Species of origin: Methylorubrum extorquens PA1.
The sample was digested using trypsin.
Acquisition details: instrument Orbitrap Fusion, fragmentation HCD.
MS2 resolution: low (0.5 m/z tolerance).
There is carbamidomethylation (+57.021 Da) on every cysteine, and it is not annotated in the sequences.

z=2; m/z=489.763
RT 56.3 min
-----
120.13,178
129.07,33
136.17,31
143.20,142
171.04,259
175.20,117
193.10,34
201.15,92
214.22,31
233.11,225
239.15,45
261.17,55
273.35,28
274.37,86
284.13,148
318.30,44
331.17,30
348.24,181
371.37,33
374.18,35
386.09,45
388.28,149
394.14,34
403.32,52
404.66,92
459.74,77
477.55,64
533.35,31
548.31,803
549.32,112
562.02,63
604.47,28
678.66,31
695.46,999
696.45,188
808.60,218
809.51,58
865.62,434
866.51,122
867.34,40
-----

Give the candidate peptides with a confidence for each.
LGLFCNVR
Certainty: 0.99

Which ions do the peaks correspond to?
immonium F	120.13
a2	143.20
b2	171.04
y1	175.20
y2	274.37
b3	284.13
y5^2	348.24
y3-NH3	371.37
y3	388.28
a4	403.32
y6^2	404.66
y4	548.31
y4 13C	549.32
y5	695.46
y5 13C	696.45
y6	808.60
y6 13C	809.51
y7	865.62
y7 13C	866.51

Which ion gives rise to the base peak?
The signal at m/z 695.46 is annotated y5: the last 5 residues (FCNVR), charge 1+.

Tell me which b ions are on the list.
b2 and b3.

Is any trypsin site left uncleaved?
None were missed.